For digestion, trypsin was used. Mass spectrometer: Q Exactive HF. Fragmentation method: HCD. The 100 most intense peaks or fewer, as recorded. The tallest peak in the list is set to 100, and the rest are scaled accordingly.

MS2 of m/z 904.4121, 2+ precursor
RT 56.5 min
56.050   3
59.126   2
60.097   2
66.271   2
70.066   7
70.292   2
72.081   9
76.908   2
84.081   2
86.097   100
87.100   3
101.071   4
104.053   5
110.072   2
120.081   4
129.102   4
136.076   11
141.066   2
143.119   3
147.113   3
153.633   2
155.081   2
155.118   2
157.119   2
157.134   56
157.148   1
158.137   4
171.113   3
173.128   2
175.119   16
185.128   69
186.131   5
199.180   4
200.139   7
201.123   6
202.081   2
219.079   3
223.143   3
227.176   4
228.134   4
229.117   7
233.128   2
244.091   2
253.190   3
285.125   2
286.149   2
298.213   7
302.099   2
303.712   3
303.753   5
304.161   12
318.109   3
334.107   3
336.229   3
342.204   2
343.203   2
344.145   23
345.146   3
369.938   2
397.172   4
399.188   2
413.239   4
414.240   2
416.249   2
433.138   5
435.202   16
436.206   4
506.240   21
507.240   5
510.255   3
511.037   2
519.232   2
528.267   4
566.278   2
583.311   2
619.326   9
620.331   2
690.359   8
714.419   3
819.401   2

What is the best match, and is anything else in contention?
ALLDDMSNEEALAMER
Probability: 0.99
Close rivals: none

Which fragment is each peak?
- imm L/I, 86.097
- imm L/I M+1, 87.100
- imm M, 104.053
- a2, 157.134
- a2 M+1, 158.137
- y1, 175.119
- b2, 185.128
- b2 M+1, 186.131
- int LL-CO, 199.180
- int LD-CO, 201.123
- int SN, 202.081
- int MS, 219.079
- int LL, 227.176
- int LD, 229.117
- int NE, 244.091
- y2-H2O, 286.149
- b3, 298.213
- y2, 304.161
- int DMS, 334.107
- int LLD, 342.204
- int LDD, 344.145
- int LDD M+1, 345.146
- b4, 413.239
- b4 M+1, 414.240
- y3, 435.202
- y3 M+1, 436.206
- y4, 506.240
- y4 M+1, 507.240
- b5-H2O, 510.255
- b5, 528.267
- y5, 619.326
- y5 M+1, 620.331
- y6, 690.359
- y7, 819.401

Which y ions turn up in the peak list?
y1, y2, y3, y4, y5, y6 and y7.